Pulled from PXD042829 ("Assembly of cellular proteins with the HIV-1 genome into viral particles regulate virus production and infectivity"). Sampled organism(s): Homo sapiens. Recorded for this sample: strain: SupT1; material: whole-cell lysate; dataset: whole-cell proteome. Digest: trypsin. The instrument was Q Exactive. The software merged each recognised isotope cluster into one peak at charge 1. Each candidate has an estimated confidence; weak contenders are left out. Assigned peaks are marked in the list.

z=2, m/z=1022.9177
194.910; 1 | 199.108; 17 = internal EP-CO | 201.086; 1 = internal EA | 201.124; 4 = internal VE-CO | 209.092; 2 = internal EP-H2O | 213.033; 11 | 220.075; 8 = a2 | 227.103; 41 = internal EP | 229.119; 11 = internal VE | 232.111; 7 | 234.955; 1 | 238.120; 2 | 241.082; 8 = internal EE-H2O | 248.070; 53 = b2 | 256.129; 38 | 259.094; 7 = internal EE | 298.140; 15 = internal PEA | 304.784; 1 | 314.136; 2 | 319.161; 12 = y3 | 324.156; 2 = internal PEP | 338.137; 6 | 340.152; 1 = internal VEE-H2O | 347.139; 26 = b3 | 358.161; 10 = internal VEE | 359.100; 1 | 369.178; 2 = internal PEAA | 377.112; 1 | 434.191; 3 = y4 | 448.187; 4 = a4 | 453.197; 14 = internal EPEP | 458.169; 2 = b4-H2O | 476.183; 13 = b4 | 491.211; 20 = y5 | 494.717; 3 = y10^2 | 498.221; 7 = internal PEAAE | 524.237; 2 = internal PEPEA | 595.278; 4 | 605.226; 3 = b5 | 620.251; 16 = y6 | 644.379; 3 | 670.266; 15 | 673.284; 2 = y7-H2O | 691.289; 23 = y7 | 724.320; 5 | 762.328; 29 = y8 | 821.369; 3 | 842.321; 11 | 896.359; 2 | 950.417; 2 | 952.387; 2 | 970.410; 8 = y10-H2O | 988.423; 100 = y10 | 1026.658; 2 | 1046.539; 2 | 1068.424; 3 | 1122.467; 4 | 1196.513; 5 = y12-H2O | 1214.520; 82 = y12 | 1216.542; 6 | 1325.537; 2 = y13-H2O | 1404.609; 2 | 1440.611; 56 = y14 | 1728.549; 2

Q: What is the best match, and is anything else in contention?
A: SC(cam)VEEPEPEPEAAEGDGDK
Assignment confidence: 0.99
Lower-ranked matches: -

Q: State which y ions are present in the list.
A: y3, y4, y5, y6, y7, y8, y10, y12 and y14.

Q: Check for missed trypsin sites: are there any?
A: Zero.

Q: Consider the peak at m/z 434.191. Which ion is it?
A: That's y4 at m/z 434.191, in other words the last 4 residues (DGDK), charge 1+.

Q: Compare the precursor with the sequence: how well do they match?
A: That is an error of -0.3 ppm, since the calculated m/z is 1022.9180.